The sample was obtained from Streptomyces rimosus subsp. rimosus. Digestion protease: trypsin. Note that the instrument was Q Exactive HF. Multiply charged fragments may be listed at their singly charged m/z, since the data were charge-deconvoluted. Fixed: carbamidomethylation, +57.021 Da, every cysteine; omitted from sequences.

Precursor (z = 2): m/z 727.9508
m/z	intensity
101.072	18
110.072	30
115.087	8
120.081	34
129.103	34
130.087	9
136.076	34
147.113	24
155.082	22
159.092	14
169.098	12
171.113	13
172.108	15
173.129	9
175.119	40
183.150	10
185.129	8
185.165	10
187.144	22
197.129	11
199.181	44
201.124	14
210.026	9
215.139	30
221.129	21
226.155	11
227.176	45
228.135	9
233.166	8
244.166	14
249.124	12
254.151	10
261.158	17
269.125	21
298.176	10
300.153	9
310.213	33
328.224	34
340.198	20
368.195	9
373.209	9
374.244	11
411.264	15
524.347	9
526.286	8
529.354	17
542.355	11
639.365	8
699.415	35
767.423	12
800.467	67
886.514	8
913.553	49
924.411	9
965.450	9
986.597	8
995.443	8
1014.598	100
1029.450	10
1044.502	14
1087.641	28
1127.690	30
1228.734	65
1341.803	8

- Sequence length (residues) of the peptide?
  Number of residues: 13.

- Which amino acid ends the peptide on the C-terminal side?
  K, that is, lysine.

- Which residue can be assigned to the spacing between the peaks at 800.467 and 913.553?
  A gap of 113.086 fits leucine or isoleucine (L/I), residue mass 113.084.

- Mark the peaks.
  1014.598 [y9+]; 800.467 [y7+]; 1228.734 [y11+]; 913.553 [y8+]; 227.176 [b2+]; 199.181 [a2+]; 699.415 [y6+]; 328.224 [b3+]; 129.103 [y1-H2O+]; 310.213 [b3-H2O+]; 1127.690 [y10+]; 215.139 [LT internal]; 147.113 [y1+]; 187.144 [LT-CO internal]; 171.113 [GL internal]; 197.129 [LT-H2O internal]; 542.355 [b5+]; 130.087 [y1-NH3+]; 373.209 [y3+]; 524.347 [b5-H2O+]; 1341.803 [y12+]

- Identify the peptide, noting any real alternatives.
  LLTLTLTGLRPEK, probability 95%